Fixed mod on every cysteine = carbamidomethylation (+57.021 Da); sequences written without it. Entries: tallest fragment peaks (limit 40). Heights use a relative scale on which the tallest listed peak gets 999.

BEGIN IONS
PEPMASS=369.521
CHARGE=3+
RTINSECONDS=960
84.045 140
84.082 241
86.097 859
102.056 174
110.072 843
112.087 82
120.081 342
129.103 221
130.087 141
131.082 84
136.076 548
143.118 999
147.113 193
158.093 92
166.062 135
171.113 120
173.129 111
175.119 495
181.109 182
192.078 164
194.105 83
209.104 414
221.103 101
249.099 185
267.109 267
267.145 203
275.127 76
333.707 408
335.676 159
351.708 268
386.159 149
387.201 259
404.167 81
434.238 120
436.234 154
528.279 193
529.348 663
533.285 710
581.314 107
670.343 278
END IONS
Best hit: GIEHHPNFR (prob. 99%)
Bond coverage: 5 of 8; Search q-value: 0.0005; Protein match: Bifunctional UDP-N-acetylglucosamine 2-epimerase/N-acetylmannosamine kinase (GNE, Q9Y223); Position in protein: 269-277; Residues whose order the peaks leave open: G1-I2, E3-H4, N7-F8
Peaks accounted for:
y1+ +R	175.119
y3+ +NF	436.234
y4+ +P	533.285
y4++	267.145
y5+ +H	670.343
y5++	335.676
b2+ +GI	171.113
y1-NH3+	158.093
a2+	143.118
EH-H2O internal	249.099
EH internal	267.109
HH internal	275.127
EHH-H2O internal	386.159
EHH internal	404.167
imm E-H2O	84.045
imm L/I	86.097
imm E	102.056
imm H	110.072
imm R-NH3	112.087
imm F	120.081

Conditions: Biological source: Homo sapiens. Experimental condition: treatment: vehicle (DMSO); time: 7 h; method: label-free. The protease here was trypsin. Fragmentation mode: HCD.